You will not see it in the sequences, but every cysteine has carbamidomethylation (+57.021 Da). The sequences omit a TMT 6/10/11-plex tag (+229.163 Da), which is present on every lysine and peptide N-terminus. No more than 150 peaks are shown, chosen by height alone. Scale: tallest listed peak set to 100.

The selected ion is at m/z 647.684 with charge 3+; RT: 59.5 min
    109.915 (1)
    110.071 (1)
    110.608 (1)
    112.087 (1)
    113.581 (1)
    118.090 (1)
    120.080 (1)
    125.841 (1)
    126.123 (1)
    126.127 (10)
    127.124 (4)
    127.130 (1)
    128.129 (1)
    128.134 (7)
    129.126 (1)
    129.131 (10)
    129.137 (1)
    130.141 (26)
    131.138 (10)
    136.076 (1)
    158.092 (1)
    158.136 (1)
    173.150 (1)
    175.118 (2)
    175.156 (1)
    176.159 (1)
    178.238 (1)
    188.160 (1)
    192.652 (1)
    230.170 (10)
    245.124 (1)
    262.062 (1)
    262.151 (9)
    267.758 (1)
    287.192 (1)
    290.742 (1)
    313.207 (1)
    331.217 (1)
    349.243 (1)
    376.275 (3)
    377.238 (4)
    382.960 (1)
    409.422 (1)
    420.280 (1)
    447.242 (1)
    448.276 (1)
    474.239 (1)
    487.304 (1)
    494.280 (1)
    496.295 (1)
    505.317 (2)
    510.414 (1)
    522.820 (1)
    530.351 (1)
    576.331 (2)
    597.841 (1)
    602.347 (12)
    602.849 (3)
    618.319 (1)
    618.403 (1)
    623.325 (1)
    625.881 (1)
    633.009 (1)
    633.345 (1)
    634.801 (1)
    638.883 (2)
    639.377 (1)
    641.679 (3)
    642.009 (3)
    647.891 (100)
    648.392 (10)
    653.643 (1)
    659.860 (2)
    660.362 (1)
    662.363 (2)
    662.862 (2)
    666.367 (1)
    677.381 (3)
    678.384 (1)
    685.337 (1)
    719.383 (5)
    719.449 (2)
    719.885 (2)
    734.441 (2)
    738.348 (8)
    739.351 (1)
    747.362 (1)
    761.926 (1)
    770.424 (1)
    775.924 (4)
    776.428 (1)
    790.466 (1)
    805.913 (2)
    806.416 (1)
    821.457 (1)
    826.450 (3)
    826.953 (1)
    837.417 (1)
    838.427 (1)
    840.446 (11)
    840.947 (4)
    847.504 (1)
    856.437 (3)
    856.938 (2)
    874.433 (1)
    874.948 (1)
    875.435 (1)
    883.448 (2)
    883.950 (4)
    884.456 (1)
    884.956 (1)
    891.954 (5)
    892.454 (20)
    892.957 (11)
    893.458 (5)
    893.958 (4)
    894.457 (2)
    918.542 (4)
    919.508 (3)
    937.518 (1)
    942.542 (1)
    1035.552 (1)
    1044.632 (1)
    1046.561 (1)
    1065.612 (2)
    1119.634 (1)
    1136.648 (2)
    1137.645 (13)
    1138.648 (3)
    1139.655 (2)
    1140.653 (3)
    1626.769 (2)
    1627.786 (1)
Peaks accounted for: 112.087 = imm R-NH3, 126.123 = reporter, 126.127 = reporter, 127.124 = reporter, 127.130 = reporter, 128.129 = reporter, 128.134 = reporter, 129.126 = reporter, 129.131 = reporter, 129.137 = reporter, 130.141 = reporter, 131.138 = reporter, 136.076 = imm Y, 158.092 = y(1)-NH3, 175.118 = y(1), 230.170 = cleaved tag, 245.124 = y(2)-NH3, 262.151 = y(2), 331.217 = b(1), 494.280 = b(2), 597.841 = b(6)^2, 602.347 = y(8)^2, 602.849 = y(8)^2+i, 618.319 = y(5), 623.325 = b(3), 641.679 = p-H2O^3, 642.009 = p-H2O^3+i, 659.860 = y(9)^2, 660.362 = y(9)^2+i, 662.363 = b(7)^2, 662.862 = b(7)^2+i, 719.383 = b(8)^2, 719.885 = b(8)^2+i, 738.348 = b(4), 739.351 = b(4)+i, 747.362 = y(6), 775.924 = b(9)^2, 776.428 = b(9)^2+i, 805.913 = y(11)^2, 806.416 = y(11)^2+i, 837.417 = b(5), 838.427 = b(5)+i, 840.446 = b(10)^2, 840.947 = b(10)^2+i
Possible peptides:
1. TYEDVKENLESR, probability 0.99
Modified residues: only the fixed ones
Molecular formula: C78[13C]8H139N19[15N]2O29
Calculated mass: 1940.0257 Da
Bonds covered: 11 of 11
Precursor neutral mass: 1940.030 Da
Order taken from the database: none

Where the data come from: The specimen is from Felis catus. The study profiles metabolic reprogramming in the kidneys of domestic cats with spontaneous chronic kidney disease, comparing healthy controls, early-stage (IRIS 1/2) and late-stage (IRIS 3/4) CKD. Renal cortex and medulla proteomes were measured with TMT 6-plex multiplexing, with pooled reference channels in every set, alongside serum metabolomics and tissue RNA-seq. Sample details: material: kidney medulla. The proteins were cleaved with trypsin. Tandem mass spectra were obtained on Orbitrap Fusion Lumos.